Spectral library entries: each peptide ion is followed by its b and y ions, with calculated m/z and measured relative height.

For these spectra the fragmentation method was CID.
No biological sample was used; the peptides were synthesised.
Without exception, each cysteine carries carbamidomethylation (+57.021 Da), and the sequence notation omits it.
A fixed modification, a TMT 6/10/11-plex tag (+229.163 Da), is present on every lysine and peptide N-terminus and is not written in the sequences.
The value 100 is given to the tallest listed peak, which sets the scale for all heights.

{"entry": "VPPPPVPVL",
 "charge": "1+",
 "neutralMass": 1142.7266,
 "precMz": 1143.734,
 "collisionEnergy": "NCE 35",
 "mz_values": [621.397,718.450,815.503,816.518,1012.639],
 "intensity_values": [18,6,100,9,3],
 "annotation": ["y6","y7","y8","b6","b8"]}

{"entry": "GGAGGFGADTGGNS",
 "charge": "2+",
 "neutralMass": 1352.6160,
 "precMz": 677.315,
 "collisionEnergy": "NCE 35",
 "mz_values": [220.093,277.114,287.192,334.136,344.213,415.250,435.183,472.272,529.293,550.210,621.247,676.362,733.383,804.420,825.337,882.359,919.447,939.380,1010.417,1020.495,1067.439,1077.516,1134.538],
 "intensity_values": [4,2,3,10,4,23,21,15,37,30,8,6,22,100,8,6,84,11,1,80,1,37,50],
 "annotation": ["y2","y3","b1","y4","b2","b3","y5","b4","b5","y6","y7","b6","b7","b8","y9","y10","b9","y11","y12","b10","y13","b11","b12"]}

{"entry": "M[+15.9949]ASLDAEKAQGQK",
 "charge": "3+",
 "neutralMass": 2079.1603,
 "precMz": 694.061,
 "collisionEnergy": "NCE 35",
 "mz_values": [559.358,659.398,763.386,816.970,852.488,852.953,963.465],
 "intensity_values": [25,100,12,12,12,12,25],
 "annotation": ["y6++","y8++","b5","y11++","y12++","b12++","b7"]}

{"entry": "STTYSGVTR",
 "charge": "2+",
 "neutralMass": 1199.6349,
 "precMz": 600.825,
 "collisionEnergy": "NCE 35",
 "mz_values": [175.119,216.632,260.148,276.167,317.202,375.235,392.203,418.250,432.257,442.727,519.298,682.361,769.393,783.400,826.414,884.447,925.483,1026.531],
 "intensity_values": [14,3,5,5,29,4,1,16,11,1,48,63,31,34,100,49,99,55],
 "annotation": ["y1","y4++","y5++","y2","b1","y3","y7++","b2","y4","y8++","b3","b4","b5","y7","b6","y8","b7","b8"]}

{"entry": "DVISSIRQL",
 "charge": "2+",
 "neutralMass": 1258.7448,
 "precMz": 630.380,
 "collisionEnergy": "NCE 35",
 "mz_values": [345.197,416.262,444.266,500.803,529.346,557.350,564.832,616.378,644.382,703.410,731.414,816.494,844.498,915.562],
 "intensity_values": [41,14,29,100,8,29,16,6,12,27,24,31,16,37],
 "annotation": ["b1","y3","b2","b7++","y4","b3","b8++","y5","b4","y6","b5","y7","b6","y8"]}

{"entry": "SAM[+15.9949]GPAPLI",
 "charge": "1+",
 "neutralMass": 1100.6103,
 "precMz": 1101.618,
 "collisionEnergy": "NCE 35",
 "mz_values": [317.202,342.239,388.239,510.329,535.275,567.350,592.296,689.349,714.385,760.386,785.423,857.439,970.523],
 "intensity_values": [2,3,10,3,18,3,11,2,8,76,5,2,100],
 "annotation": ["b1","y3","b2","y5","b3","y6","b4","b5","y7","b6","y8","b7","b8"]}

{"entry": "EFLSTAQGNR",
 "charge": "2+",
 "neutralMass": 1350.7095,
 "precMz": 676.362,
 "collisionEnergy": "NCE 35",
 "mz_values": [289.162,346.183,359.213,423.725,474.242,506.281,545.279,619.365,646.327,706.397,733.359,807.445,846.443,878.482,993.511,1006.541,1063.562,1177.605],
 "intensity_values": [1,7,58,1,8,61,15,69,26,34,67,31,54,38,100,42,13,31],
 "annotation": ["y2","y3","b1","y8++","y4","b2","y5","b3","y6","b4","y7","b5","y8","b6","y9","b7","b8","b9"]}

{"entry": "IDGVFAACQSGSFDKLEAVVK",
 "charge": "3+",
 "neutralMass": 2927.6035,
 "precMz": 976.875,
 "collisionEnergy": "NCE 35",
 "mz_values": [343.254,376.276,458.281,475.344,515.303,574.413,614.371,622.921,645.450,680.434,753.968,761.440,774.492,797.484,825.995,832.477,869.511,887.576,903.514,933.540,1013.556,1021.524,1049.074,1063.544,1078.067,1084.593,1142.588,1158.127,1178.106,1191.603,1207.661,1227.641,1236.172,1244.834,1277.175,1278.635,1293.686,1335.656,1359.861,1422.688,1506.930,1569.757,1593.962,1650.983,1684.784,1738.015],
 "intensity_values": [7,24,41,19,12,12,22,93,21,4,5,19,14,7,11,18,20,13,17,15,18,21,15,10,23,15,41,45,27,6,6,29,100,9,23,5,33,3,2,3,2,1,3,2,27,1],
 "annotation": ["b1","y1","b2","y2","b3","y3","b4","y7++","y4","y8++","y9++","b5","y5","y10++","y11++","b6","y12++","y6","b7","y13++","y14++","b15++","y15++","b8","b16++","y16++","b17++","y17++","b18++","b9","y18++","b19++","y19++","y7","b20++","b10","y20++","b11","y8","b12","y9","b13","y10","y11","b14","y12"]}

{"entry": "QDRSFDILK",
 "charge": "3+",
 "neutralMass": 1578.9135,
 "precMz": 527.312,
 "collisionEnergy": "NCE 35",
 "mz_values": [315.182,358.229,359.239,376.276,432.232,473.256,489.360,546.288,554.340,602.444,611.853,717.471,864.539,951.571,978.484],
 "intensity_values": [5,3,1,17,3,12,100,5,10,53,5,3,1,2,1],
 "annotation": ["b3++","b1","y4++","y1","b5++","b2","y2","b7++","y7++","y3","y8++","y4","y5","y6","b6"]}

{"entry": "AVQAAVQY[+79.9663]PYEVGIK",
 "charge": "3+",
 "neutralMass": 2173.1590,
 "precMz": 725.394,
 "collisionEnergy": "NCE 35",
 "mz_values": [301.207,323.228,376.276,387.750,400.276,489.360,517.808,528.334,546.381,599.371,639.323,645.450,670.409,703.352,752.886,769.477,774.492,788.405,823.923,887.953,897.536,937.556,1034.608,1140.565,1277.638,1400.681,1405.697],
 "intensity_values": [3,2,87,2,3,42,43,8,100,8,21,32,25,58,13,35,11,4,3,3,21,3,24,69,8,1,1],
 "annotation": ["b1","y4++","y1","y5++","b2","y2","y7++","b3","y3","b4","y8++","y4","b5","y9++","y10++","b6","y5","y11++","y12++","y13++","b7","y6","y7","b8","y8","b10","y9"]}

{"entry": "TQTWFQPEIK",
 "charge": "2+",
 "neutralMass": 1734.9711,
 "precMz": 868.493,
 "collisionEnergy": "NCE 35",
 "mz_values": [331.218,376.276,459.276,489.360,560.324,618.402,703.388,715.455,746.403,843.514,893.472,990.582,1021.530,1118.583,1176.661,1247.626,1277.709,1360.710,1405.768],
 "intensity_values": [5,21,9,19,17,4,4,100,30,13,31,33,77,1,17,17,12,13,6],
 "annotation": ["b1","y1","b2","y2","b3","y3","y9++","y4","b4","y5","b5","y6","b6","b7","y7","b8","y8","b9","y9"]}

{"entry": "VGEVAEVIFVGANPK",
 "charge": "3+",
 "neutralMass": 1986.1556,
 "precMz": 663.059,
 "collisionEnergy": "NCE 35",
 "mz_values": [376.276,407.753,473.328,481.287,587.371,614.371,651.885,685.408,715.430,814.451,913.519,961.567,1026.603,1173.672],
 "intensity_values": [3,3,81,3,100,1,3,1,29,9,13,2,16,7],
 "annotation": ["y1","y6++","y2","y7++","y3","b4","y10++","b5","y5","b6","b7","y7","b8","b9"]}